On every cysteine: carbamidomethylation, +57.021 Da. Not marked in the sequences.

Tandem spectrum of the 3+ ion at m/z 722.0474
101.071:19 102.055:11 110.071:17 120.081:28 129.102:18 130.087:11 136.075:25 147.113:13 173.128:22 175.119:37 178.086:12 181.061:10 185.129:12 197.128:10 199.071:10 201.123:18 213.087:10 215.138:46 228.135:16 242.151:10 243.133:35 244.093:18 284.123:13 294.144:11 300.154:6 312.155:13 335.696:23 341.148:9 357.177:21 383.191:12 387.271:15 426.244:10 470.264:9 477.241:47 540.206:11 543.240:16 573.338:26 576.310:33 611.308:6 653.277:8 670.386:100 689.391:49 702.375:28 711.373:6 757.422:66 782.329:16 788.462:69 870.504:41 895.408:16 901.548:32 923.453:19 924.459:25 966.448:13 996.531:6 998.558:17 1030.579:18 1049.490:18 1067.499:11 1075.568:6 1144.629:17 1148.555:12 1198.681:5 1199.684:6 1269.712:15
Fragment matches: 175.119 [y1]; 387.271 [y3]; 573.338 [y5]; 670.386 [y6]; 335.696 [y6++]; 757.422 [y7]; 870.504 [y8]; 998.558 [y9]; 1198.681 [y11]; 1269.712 [y12]; 243.133 [b2]; 300.154 [b3]; 782.329 [b7]; 895.408 [b8]; 966.448 [b9]; 1067.499 [b10]; 1049.490 [b10-H2O]; 1148.555 [b11-H2O]; 215.138 [a2]; 173.128 [int. TV-CO]; 185.129 [int. IA]; 201.123 [int. TV]; 228.135 [int. VQ]; 242.151 [int. QL]; 284.123 [int. PGE]; 383.191 [int. PGEV]; 101.071 [imm(Q)]; 102.055 [imm(E)]; 110.071 [imm(H)]; 1199.684 [y11 iso1]
ID: IEGEESHIATVQLSPGEVLR (very high)
Explained intensity: 52%; Backbone bonds with an ion: 13 of 19; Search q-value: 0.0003; Measured neutral mass: 2163.120 Da; Order not shown by the fragments: I1-E2, E4-H7, G16-E17, V18-L19
Probable second peptide in the scan: ADINEIVLVGGSTR [z=2] - 477.241 [y5]; 543.240 [b5]; 576.310 [y6]; 689.391 [y7]; 788.462 [y8]; 901.548 [y9]; 1144.629 [y11]

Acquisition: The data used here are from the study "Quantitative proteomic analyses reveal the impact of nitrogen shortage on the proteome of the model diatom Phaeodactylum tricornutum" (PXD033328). The sample originates from Phaeodactylum tricornutum. Conditions of this sample: strain: Pt1 CCMP2561; material: cells; time: 7 days. The proteins had been digested by trypsin. Which instrument and fragmentation? Q Exactive HF and HCD.